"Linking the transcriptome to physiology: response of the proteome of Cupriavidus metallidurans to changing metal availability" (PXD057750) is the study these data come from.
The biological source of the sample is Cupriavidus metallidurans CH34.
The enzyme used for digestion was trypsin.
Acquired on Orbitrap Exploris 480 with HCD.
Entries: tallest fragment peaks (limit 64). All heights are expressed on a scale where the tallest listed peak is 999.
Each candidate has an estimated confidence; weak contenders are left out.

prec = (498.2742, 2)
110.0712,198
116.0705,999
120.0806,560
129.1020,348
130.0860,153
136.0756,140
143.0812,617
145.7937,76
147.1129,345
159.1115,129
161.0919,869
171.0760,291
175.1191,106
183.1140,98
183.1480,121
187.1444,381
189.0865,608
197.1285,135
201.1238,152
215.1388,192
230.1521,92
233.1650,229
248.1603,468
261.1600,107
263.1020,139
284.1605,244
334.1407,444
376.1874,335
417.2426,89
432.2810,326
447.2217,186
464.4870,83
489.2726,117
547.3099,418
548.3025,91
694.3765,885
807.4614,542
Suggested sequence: STLFN(deam)ALTK
Estimated probability: 0.99
Modified residues: deamidation on N5
Molecular formula: C45H74N10O15
Backbone bonds with an ion: 6 of 8
Fragment assignments: 694.3765 y6 | 161.0919 a2 | 189.0865 b2 | 120.0806 immonium F | 807.4614 y7 | 248.1603 y2 | 334.1407 int FN(deam)A | 547.3099 y5 | 187.1444 int TL-CO | 129.1020 y1-H2O | 147.1129 y1 | 376.1874 int LFN(deam) | 432.2810 y4 | 171.0760 b2-H2O | 284.1605 b3-H2O | 233.1650 int LF-CO | 215.1388 int TL | 447.2217 int LFN(deam)A | 130.0860 y1-NH3 | 263.1020 int FN(deam) | 197.1285 int TL-H2O | 489.2726 precursor-H2O^2+ | 261.1600 int LF | 230.1521 y2-H2O